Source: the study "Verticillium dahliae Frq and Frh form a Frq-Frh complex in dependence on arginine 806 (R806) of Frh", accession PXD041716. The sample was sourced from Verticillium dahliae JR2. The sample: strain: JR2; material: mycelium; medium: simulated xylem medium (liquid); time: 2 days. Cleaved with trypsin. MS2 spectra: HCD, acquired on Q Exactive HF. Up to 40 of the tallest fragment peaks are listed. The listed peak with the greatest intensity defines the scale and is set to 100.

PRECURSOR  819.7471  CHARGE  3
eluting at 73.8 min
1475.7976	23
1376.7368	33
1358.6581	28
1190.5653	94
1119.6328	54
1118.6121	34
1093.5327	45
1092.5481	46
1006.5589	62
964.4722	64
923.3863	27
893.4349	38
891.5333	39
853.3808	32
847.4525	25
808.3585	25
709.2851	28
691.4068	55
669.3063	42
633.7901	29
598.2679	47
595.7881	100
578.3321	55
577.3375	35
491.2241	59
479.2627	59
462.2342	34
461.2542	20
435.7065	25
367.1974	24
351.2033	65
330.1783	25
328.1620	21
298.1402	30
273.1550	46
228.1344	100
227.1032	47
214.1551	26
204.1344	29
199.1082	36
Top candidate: SK(cm)GGDVDHQVDAALDSLLVQFGK, probability 70%
Peaks accounted for: 204.1344 -> y2 | 351.2033 -> y3 | 479.2627 -> y4 | 578.3321 -> y5 | 691.4068 -> y6 | 891.5333 -> y8 | 1006.5589 -> y9 | 1119.6328 -> y10 | 1376.7368 -> y13 | 1475.7976 -> y14 | 1092.5481 -> y21^2+ | 461.2542 -> y4-18 | 462.2342 -> y4-17